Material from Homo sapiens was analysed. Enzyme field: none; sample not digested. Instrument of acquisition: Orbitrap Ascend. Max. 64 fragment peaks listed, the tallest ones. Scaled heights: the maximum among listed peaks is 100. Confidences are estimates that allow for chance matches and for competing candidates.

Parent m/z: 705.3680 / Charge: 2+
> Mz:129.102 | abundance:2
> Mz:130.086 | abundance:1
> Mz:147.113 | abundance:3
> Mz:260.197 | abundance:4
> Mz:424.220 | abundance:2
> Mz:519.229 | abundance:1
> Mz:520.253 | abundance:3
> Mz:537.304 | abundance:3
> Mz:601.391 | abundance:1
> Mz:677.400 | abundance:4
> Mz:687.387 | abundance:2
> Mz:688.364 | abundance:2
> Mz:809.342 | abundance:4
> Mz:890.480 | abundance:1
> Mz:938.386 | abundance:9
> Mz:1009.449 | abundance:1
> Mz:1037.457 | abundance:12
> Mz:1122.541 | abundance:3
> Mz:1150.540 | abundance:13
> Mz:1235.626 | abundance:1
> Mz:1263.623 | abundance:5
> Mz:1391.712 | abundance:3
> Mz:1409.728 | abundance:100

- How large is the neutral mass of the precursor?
  The calculation (m/z − 1.00728) × 2 returns 1408.721 Da.

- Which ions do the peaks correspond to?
  y1-H2O	129.102
y1-NH3	130.086
y1	147.113
y2	260.197
b9(2+)	519.229
b4	520.253
y5	601.391
b7	809.342
y8	890.480
b8	938.386
b9	1037.457
a10	1122.541
b10	1150.540
y11-H2O	1235.626
b11	1263.623
precursor	1409.728

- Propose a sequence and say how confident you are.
  RTFDSSDEVILK
Posterior probability: 99%
Alternative assignments: none found

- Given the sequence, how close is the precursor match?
  Calc. m/z 705.3672, error +1.2 ppm.

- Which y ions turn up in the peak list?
  y1, y2, y5 and y8.

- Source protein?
  Histone lysine demethylase PHF8 (PHF8, Q9UPP1), residues 130 to 141.

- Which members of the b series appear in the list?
  b4, b7, b8, b9, b10 and b11.